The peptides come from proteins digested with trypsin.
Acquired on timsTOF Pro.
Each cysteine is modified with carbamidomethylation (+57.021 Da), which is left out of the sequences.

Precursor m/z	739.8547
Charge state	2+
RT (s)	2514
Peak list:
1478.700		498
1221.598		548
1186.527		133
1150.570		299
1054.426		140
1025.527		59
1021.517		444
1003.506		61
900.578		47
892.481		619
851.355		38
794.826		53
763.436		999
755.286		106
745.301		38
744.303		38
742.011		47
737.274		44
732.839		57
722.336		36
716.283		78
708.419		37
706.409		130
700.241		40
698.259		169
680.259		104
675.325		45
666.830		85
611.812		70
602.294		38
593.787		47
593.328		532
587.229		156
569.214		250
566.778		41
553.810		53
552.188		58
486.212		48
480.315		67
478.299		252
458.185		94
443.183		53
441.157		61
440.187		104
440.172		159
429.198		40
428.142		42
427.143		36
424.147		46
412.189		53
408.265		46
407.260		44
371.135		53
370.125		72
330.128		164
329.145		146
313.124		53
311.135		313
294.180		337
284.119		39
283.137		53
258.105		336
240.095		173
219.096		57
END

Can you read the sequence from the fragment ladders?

Charge 2+ and m/z 739.8547 put the neutral mass of the precursor at 1477.695 Da.

Starting from water plus a proton (19.018), the y series reads from the C-terminus:
y2 294.180: +275.162 = possibly F + K (order not shown)
y3 407.260: +113.080 = L/I
y4 478.299: +71.039 = A
y5 593.328: +115.029 = D
y6 706.409: +113.081 = L/I
y7 763.436: +57.027 = G
y8 892.481: +129.045 = E
y9 1021.517: +129.036 = E
y10 1150.570: +129.053 = E
y11 1221.598: +71.028 = A
From the last y ion up to MH+: 257.10 = possibly A + W, or E + Q (order not shown)

b ions in order from the N-terminus, measured from a proton (1.007):
b2 258.105: +257.098 = possibly A + W, or C(+57.02) + P, or E + Q (order not shown)
b3 329.145: +71.040 = A
b4 458.185: +129.040 = E
b5 587.229: +129.044 = E
b6 716.283: +129.054 = E

Putting the steps together: (257.098 Da)AEEEGLDAL(275.162 Da). This is not a full sequence. Each L may be isoleucine.

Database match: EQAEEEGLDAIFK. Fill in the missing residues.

257.098 = EQ (calculated 257.101)
275.162 = FK (calculated 275.163)
Peptide mass: 1477.694 Da (calculated).

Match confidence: secure, 99%
Annotation: 240.095 b(2)-H2O, 258.105 b(2), 294.180 y(2), 311.135 b(3)-H2O, 329.145 b(3), 330.128 internal AEE, 407.260 y(3), 429.198 internal EEGL, 440.172 b(4)-H2O, 441.157 b(4)-NH3, 458.185 b(4), 478.299 y(4), 566.778 y(10)-H2O++, 569.214 b(5)-H2O, 587.229 b(5), 593.328 y(5), 602.294 y(11)-H2O++, 666.830 y(12)-NH3++, 675.325 y(12)++, 698.259 b(6)-H2O, 706.409 y(6), 716.283 b(6), 755.286 b(7)-H2O, 763.436 y(7), 892.481 y(8), 1003.506 y(9)-H2O, 1021.517 y(9), 1054.426 b(10)-H2O, 1150.570 y(10), 1221.598 y(11), 1478.700 precursor